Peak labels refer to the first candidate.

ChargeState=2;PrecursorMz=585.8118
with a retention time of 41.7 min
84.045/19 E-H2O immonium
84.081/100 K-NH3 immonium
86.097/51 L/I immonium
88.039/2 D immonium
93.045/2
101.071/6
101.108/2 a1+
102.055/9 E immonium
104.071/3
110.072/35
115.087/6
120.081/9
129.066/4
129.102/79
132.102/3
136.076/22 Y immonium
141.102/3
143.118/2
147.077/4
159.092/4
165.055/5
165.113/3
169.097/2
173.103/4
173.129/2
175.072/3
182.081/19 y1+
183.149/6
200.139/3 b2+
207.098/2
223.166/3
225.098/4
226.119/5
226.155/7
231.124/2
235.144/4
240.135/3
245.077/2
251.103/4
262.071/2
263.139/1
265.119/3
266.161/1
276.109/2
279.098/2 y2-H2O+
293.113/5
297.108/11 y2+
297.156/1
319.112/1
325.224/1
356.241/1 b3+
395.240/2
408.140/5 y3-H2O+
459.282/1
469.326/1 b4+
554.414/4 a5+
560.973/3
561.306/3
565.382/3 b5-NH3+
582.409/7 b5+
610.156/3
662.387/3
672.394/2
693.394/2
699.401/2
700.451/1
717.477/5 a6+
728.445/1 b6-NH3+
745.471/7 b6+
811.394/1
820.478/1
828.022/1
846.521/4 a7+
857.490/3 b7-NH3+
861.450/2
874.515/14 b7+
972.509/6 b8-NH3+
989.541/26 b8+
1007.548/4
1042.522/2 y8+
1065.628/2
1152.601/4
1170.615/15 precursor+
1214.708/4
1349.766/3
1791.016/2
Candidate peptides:
- KARLIYEDY (tentative)
- KARIIYEDY (tentative)

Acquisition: Species in the dataset: Homo sapiens and Human immunodeficiency virus 1. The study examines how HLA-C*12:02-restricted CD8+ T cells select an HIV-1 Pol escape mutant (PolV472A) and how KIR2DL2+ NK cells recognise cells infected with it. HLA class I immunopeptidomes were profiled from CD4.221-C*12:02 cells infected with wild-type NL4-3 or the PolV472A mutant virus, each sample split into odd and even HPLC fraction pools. The peptides were measured without protease digestion. Mass spectrometer used: Q Exactive HF.